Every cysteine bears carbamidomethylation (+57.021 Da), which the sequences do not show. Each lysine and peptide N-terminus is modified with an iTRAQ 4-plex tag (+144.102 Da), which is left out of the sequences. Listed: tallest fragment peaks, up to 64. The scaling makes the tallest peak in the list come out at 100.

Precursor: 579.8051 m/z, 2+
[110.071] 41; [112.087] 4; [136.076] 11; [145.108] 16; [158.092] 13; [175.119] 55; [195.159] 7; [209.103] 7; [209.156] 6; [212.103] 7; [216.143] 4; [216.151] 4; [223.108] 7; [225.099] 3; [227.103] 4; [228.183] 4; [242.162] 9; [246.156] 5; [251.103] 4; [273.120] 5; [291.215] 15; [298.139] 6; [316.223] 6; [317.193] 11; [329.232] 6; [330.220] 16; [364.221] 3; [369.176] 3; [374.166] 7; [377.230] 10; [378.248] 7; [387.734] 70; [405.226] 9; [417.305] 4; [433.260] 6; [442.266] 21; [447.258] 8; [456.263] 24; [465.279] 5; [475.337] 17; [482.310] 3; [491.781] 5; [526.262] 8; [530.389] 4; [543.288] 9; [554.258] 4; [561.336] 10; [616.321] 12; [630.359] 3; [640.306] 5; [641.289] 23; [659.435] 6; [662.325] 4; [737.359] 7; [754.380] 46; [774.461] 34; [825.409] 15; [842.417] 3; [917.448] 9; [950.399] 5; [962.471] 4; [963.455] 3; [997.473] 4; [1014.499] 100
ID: PYPNPEAAR
Reliability: secure
Mods: only the fixed ones | Calculated mass: 1157.5951 Da | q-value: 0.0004 | Protein's organism: Mus musculus | Measured neutral mass: 1157.596 Da | Stretches of unproven order: P3-N4, P5-E6
Ions assigned:
mz,ion
112.087,immonium R-NH3
136.076,immonium Y
145.108,cleaved tag
158.092,y(1)-NH3
175.119,y(1)
242.162,b(1)
246.156,y(2)
298.139,PEA internal
317.193,y(3)
369.176,PEAA internal
377.230,a(2)
405.226,b(2)
526.262,y(5)-NH3
543.288,y(5)
616.321,b(4)
640.306,y(6)-NH3
737.359,y(7)-NH3
754.380,y(7)
842.417,b(6)
917.448,y(8)

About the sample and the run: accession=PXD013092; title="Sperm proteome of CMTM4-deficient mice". This one is from Mus musculus. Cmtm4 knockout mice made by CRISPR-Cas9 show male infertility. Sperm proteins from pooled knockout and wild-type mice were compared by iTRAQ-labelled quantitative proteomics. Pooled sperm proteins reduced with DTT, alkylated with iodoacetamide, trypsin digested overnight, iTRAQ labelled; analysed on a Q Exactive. Recorded for this sample: material: sperm; itraq mix: Cmtm4 knockout and wild type. Proteolysis was carried out with trypsin. MS instrument: Q Exactive.